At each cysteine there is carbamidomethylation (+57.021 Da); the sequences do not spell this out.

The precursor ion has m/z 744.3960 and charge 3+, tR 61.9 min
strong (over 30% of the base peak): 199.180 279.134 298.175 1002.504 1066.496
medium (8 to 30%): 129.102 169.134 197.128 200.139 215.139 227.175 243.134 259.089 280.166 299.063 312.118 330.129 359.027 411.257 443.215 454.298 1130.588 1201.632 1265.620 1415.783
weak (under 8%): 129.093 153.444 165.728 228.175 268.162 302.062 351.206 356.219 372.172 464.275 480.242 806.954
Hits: {"IIEEAPVTIAKPATFQAM(+15.99)ER": "60%", "something unlisted": "40%"}
Interpreted peaks:
- 199.180: a(2)+
- 227.175: b(2)+
- 280.166: int. PVT-H2O
- 298.175: int. PVT
- 312.118: int. EEA-H2O
- 330.129: int. EEA
- 356.219: b(3)+
- 411.257: int. PVTI
- 443.215: int. IEEA
- 1002.504: y(9)-CH4SO+
- 1066.496: y(9)+
- 1130.588: y(10)-CH4SO+
- 1201.632: y(11)-CH4SO+
- 1265.620: y(11)+

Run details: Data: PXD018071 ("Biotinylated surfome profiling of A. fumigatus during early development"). The sample comes from Aspergillus fumigatus CEA10. Experimental condition: strain: CEA10; extract: SDS buffer extract. Proteins were proteolysed with trypsin. Instrument of acquisition: Q Exactive HF.